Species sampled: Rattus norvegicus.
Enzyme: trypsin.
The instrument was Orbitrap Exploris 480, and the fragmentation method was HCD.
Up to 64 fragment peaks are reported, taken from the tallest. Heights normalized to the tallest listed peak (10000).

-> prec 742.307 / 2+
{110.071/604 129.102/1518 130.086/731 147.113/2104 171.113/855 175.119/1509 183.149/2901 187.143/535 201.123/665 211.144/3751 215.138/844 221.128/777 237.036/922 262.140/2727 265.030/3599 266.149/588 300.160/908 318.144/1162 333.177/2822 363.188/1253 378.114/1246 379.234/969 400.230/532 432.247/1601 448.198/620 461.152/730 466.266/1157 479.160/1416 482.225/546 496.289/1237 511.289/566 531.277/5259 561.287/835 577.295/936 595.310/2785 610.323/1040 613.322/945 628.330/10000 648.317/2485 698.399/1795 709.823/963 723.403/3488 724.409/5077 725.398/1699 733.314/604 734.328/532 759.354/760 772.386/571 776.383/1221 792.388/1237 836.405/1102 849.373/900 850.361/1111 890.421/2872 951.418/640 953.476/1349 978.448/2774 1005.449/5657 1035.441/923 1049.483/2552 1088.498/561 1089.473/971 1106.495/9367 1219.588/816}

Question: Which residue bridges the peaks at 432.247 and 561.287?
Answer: Gap 129.040: glutamate (E), residue mass 129.043.

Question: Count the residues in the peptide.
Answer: Residue count: 13.

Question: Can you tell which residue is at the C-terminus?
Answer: K = lysine.

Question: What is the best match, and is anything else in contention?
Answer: C(+45.99)DITDNQSEVADK
P(correct): 99%

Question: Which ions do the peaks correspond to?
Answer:
147.113 → y1 +K
262.140 → y2 +D
333.177 → y3 +A
432.247 → y4 +V
561.287 → y5 +E
648.317 → y6 +S
776.383 → y7 +Q
890.421 → y8 +N
1005.449 → y9 +D
1106.495 → y10 +T
1219.588 → y11 +I
265.030 → b2 +C(+45.99)D
378.114 → b3 +I
479.160 → b4 +T
129.102 → y1-H2O
130.086 → y1-NH3
759.354 → y7-NH3
1088.498 → y10-H2O
1089.473 → y10-NH3
461.152 → b4-H2O
237.036 → a2

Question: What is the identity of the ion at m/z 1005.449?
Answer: m/z 1005.449, ion y9, the last 9 residues (DNQSEVADK), charge 1+.

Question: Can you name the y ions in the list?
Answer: y1, y2, y3, y4, y5, y6, y7, y8, y9, y10 and y11.

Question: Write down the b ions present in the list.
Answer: b2, b3 and b4.